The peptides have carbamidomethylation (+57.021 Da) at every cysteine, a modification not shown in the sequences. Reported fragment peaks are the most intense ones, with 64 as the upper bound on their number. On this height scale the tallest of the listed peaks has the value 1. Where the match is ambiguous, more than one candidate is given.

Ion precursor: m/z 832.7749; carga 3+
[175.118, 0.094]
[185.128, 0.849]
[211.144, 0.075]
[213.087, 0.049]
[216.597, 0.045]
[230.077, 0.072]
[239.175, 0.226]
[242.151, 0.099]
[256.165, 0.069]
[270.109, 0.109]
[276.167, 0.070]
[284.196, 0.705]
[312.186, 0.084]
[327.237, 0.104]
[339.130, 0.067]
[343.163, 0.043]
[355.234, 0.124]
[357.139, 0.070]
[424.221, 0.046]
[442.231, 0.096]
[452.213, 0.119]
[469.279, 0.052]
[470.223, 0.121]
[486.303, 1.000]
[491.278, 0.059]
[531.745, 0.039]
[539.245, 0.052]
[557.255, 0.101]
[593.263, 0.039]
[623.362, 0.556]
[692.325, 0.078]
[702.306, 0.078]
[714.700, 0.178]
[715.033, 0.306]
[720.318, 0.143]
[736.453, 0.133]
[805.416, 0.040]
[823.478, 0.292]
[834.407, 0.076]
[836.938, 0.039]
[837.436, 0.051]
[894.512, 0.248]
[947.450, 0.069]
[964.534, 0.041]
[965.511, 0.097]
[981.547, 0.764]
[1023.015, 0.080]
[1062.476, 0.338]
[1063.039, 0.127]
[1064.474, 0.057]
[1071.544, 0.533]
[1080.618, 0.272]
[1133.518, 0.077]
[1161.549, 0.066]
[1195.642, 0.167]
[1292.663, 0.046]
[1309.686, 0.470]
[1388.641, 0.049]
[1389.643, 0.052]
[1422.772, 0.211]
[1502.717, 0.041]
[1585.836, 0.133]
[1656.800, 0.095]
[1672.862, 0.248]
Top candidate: LAVAPN[Deamidated]GSISYINDVSASIHPITR
Est. probability: 98%
Other contenders: none
PTMs: deamidation on N6 | Error: +0.3 ppm | Intensity explained: 78% | Protein: Ribonucleoside-diphosphate reductase (nrdE, A0AAX1K5T3) | Protein's organism: Streptococcus mutans
Fragment annotation:
- 175.118: y(1)
- 185.128: b(2)
- 211.144: int. PI
- 213.087: int. PN[Deamidated]
- 230.077: int. ND
- 242.151: int. AVA
- 270.109: int. PN[Deamidated]G
- 276.167: y(2)
- 284.196: b(3)
- 312.186: y(5)++
- 327.237: a(4)
- 343.163: int. IND
- 355.234: b(4)
- 357.139: int. PN[Deamidated]GS
- 442.231: int. INDV
- 469.279: y(4)-NH3
- 470.223: int. PN[Deamidated]GSI
- 486.303: y(4)
- 491.278: y(9)++
- 557.255: int. PN[Deamidated]GSIS
- 623.362: y(5)
- 736.453: y(6)
- 823.478: y(7)
- 836.938: y(15)++
- 837.436: y(15)++ isotope
- 894.512: y(8)
- 965.511: y(18)++
- 981.547: y(9)
- 1023.015: y(19)++
- 1063.039: y(20)-NH3++
- 1071.544: y(20)++
- 1080.618: y(10)
- 1195.642: y(11)
- 1292.663: y(12)-NH3
- 1309.686: y(12)
- 1422.772: y(13)
- 1585.836: y(14)
- 1656.800: b(17)-NH3
- 1672.862: y(15)

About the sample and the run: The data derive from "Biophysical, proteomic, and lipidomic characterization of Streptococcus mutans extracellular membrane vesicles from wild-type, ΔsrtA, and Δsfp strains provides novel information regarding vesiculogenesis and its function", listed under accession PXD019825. Sample species: Streptococcus mutans serotype C. Sample details: material: cytoplasmic membrane; medium: Terleckyj defined medium; genotype: srtA deletion. Proteins were proteolysed with trypsin. Spectrometer: Q Exactive HF.